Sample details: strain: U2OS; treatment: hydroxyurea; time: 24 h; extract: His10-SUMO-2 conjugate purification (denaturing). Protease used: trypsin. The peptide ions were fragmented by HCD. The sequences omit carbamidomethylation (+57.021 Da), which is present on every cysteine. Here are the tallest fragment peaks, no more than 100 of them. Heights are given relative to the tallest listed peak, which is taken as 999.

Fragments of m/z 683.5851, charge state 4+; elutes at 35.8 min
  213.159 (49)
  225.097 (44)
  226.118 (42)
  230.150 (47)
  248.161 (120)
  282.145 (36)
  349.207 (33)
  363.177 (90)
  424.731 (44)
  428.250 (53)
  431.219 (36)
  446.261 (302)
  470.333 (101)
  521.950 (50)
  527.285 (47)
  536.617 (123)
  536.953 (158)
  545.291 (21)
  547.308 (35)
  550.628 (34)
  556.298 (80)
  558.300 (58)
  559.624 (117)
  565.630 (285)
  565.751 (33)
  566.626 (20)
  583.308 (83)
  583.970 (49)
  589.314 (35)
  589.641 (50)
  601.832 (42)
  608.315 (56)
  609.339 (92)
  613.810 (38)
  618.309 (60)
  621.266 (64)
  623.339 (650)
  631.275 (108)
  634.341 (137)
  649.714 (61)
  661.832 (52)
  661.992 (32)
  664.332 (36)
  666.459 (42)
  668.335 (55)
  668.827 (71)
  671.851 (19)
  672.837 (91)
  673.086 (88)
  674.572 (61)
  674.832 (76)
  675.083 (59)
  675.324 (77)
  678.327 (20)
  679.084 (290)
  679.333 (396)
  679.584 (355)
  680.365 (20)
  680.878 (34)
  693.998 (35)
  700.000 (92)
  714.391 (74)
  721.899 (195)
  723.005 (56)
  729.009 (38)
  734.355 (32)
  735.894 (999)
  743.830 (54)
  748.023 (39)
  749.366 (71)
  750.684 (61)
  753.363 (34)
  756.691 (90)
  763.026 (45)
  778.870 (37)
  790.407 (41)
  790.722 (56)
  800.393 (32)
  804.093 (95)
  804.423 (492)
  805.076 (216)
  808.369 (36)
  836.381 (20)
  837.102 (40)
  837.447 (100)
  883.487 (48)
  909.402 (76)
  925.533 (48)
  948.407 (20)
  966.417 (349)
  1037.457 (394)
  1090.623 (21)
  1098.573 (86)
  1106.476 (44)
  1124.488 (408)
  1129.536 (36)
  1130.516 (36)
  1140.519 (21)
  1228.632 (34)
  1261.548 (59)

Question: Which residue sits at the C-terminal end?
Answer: The residue is lysine (K).

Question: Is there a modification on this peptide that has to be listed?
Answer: Yes. To be listed: carbamylation on the N-terminus.

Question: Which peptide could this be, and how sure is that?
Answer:
1. [Carbamyl]-YRPASSRSALIPQHSAGCDSTPTTK: 99%

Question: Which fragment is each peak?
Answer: int. HS = 225.097, int. PQ = 226.118, y2-H2O = 230.150, y2 = 248.161, y3 = 349.207, b2 = 363.177, y4-H2O = 428.250, b7(2+) = 431.219, y4 = 446.261, b14(3+) = 536.617, b14(3+) M+1 = 536.953, y5 = 547.308, b15(3+) = 565.630, b16(3+) = 589.314, b17(3+) = 608.315, b11(2+) = 623.339, y12(2+) = 631.275, y6 = 634.341, prec-H2O(4+) = 679.084, prec-NH3(4+) = 679.333, prec-NH3(4+) M+1 = 679.584, b19(3+) = 700.000, b20(3+) = 729.009, y21(3+) = 734.355, b13(2+) = 735.894, y14(2+) = 743.830, y7 = 749.366, b14(2+) = 804.423, y8 = 909.402, y9-H2O = 948.407, y9 = 966.417, y10 = 1037.457, y11-H2O = 1106.476, y11 = 1124.488, b11-NH3 = 1228.632, y12 = 1261.548